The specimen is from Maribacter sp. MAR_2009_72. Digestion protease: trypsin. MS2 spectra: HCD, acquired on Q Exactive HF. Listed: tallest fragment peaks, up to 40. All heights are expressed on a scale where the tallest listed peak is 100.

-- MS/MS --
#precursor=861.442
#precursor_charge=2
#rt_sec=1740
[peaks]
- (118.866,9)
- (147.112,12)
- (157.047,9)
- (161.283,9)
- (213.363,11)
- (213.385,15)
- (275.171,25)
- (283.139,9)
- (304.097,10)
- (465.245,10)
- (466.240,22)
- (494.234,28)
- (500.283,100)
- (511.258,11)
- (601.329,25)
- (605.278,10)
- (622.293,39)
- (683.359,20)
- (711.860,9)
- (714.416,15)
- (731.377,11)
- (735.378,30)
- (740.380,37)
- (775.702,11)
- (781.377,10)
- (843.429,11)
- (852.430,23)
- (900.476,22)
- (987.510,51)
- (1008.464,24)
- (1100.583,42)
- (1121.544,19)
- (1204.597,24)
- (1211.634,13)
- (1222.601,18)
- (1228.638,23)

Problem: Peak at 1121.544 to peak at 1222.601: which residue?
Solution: The gap equals 101.057 and corresponds to threonine (T), which has a residue mass of 101.048.

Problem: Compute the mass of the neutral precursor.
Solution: Taking the proton mass 1.00728 off the m/z and then multiplying by 2 gives 1720.869 Da.

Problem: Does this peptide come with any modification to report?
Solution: Modifications to report: none.

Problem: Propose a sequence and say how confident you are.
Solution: IEGGHQLSGEITPQGAK - confident, 99%

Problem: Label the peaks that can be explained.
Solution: 147.112 y1 | 275.171 y3 | 283.139 int(PQG) | 466.240 a5 | 494.234 b5 | 500.283 y5 | 601.329 y6 | 622.293 b6 | 683.359 y13++ | 711.860 y14++ | 714.416 y7 | 731.377 y15-H2O++ | 735.378 b7 | 740.380 y15++ | 852.430 precursor-H2O++ | 900.476 y9 | 987.510 y10 | 1008.464 b10 | 1100.583 y11 | 1121.544 b11 | 1204.597 b12-H2O | 1211.634 y12-NH3 | 1222.601 b12 | 1228.638 y12

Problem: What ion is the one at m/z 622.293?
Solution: The annotation at m/z 622.293 is b6, which stands for the first 6 residues (IEGGHQ), charge 1+.

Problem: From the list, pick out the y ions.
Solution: y1, y3, y5, y6, y7, y9, y10, y11, y12, y13, y14 and y15.

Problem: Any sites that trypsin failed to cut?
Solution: No, none.

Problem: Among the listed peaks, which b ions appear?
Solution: b5, b6, b7, b10, b11 and b12.